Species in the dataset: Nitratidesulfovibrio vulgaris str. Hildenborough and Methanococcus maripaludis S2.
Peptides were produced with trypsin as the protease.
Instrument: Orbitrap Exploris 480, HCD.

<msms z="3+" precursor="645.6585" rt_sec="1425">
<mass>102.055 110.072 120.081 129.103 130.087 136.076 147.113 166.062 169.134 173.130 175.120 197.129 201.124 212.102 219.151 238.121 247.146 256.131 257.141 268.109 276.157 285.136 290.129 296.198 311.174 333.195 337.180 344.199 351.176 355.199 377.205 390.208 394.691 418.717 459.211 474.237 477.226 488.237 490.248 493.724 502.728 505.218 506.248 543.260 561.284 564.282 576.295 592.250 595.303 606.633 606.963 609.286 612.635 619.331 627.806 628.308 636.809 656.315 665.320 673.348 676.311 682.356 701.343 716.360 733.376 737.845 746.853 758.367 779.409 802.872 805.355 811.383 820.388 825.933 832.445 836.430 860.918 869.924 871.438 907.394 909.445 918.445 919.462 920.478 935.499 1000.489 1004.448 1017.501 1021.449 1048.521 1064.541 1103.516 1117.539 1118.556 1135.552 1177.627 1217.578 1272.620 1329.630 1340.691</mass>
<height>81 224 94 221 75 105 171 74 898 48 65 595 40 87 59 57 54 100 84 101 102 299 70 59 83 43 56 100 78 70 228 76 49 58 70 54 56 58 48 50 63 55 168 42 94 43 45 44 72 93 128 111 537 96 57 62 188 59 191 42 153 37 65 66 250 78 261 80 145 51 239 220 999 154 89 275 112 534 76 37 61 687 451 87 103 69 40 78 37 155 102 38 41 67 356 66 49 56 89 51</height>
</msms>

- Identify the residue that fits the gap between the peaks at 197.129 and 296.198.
  The peaks are 99.069 apart, matching valine (V) with residue mass 99.068.

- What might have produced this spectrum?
  VPVFYGHSESVNIETEK
Reliability: firm, 99%

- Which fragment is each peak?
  {"102.06": "imm. E", "110.07": "imm. H", "120.08": "imm. F", "129.10": "y1-H2O", "130.09": "y1-NH3", "136.08": "imm. Y", "147.11": "y1", "169.13": "a2", "197.13": "b2", "219.15": "internal VF-CO", "247.15": "internal VF", "276.16": "y2", "296.20": "b3", "344.20": "internal PVF", "377.21": "y3", "488.24": "y4-H2O", "505.22": "internal FYGH", "506.25": "y4", "543.26": "b10-H2O++", "564.28": "internal PVFYG", "612.64": "y16+++", "619.33": "y5", "627.81": "y11-H2O++", "628.31": "y11-H2O++ iso1", "636.81": "y11++", "656.32": "y12-H2O++", "665.32": "y12++", "701.34": "internal PVFYGH", "733.38": "y6", "737.85": "y13-H2O++", "746.85": "y13++", "811.38": "y14-H2O++", "820.39": "y14++", "832.45": "y7", "860.92": "y15-H2O++", "869.92": "y15++", "909.45": "y16-H2O++", "918.45": "y16++", "1048.52": "y9", "1103.52": "b10", "1117.54": "y10-H2O", "1135.55": "y10", "1272.62": "y11", "1329.63": "y12"}
Probably co-isolated: FHPNVYLEVGPSYKER (3+), giving y1 175.12, b2 285.14, b5 595.30, y5 682.36, b6 758.37, y6 779.41, y7 836.43, y8 935.50, b8 1000.49, y9 1064.54, y10 1177.63, y11 1340.69